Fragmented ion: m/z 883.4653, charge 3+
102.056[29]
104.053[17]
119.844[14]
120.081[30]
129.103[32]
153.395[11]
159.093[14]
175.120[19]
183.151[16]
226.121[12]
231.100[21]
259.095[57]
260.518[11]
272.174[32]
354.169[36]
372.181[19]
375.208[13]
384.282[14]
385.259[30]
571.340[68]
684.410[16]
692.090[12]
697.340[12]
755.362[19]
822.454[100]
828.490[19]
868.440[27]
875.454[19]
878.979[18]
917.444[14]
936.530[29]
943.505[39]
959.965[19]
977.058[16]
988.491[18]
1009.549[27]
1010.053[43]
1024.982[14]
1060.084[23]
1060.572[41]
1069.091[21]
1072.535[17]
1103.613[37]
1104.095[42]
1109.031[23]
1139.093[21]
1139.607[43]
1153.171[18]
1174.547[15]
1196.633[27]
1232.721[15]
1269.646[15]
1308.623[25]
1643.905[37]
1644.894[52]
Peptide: EELASTFNLPQWELEKQFAVLR 0.90
Intensity explained: 39%
From protein: Winged helix-turn-helix DNA-binding (SAMN02745219_00473, A0A1M6BPY5)
Neutral mass: 2647.374 Da
Annotated peaks:
102.056 → a1
120.081 → imm F
159.093 → imm W
175.120 → y1
231.100 → a2
259.095 → b2
354.169 → b3-H2O
372.181 → b3
375.208 → internal-FNL
822.454 → y13++
878.979 → y14++
1009.549 → y16++
1010.053 → y16++ isotope
1060.084 → y17++
1103.613 → y18++
1139.093 → y19++
1232.721 → y10
1643.905 → y13

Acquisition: Derived from Desulfofundulus sp. TPOSR. The sample: strain: TPOSR (DSM 110707); genome: GCF_011393055.1; material: cells; treatment: lactate (20 mM) as electron donor; time: mid-exponential phase. The proteins underwent trypsin digestion. MS instrument: Orbitrap Exploris 480 | fragmentation: HCD.